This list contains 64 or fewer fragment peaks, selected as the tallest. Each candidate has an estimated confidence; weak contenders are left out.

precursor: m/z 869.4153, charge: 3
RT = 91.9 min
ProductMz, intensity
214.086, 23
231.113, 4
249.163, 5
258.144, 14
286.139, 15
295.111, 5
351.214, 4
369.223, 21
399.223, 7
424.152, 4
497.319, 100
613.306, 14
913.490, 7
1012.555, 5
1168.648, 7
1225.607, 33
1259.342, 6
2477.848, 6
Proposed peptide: FM[+15.9949]EYEM[+15.9949]DLTFVGVVGMLDPPRK (0.90)
Modified residues: oxidation on M2 and oxidation on M6
Calculated mass: 2605.2267 Da
Precursor error: -1.0 ppm
Share of listed intensity explained: 50%
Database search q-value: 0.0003
Protein: Sarcoplasmic/endoplasmic reticulum calcium ATPase 1 (Atp2a1, Q8R429)
Measured neutral mass: 2605.224 Da
Order taken from the database: F1-M2, Y4-V11, G12-V13, G15-D18, P19-K22
Ion assignments: 231.11: b2-CH4SO, 249.16: y4²⁺, 295.11: b2, 351.21: internal PPR, 424.15: b3, 497.32: y4, 913.49: y8, 1012.56: y9, 1168.65: y11

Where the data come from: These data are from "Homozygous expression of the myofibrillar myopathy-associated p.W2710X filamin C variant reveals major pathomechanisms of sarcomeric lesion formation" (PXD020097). The sample was prepared from Mus musculus. Sample conditions: material: soleus muscle fiber sarcoplasm, laser-microdissected; extract: tryptic digest. The protease here was trypsin. The experiment used Q Exactive as its mass spectrometer.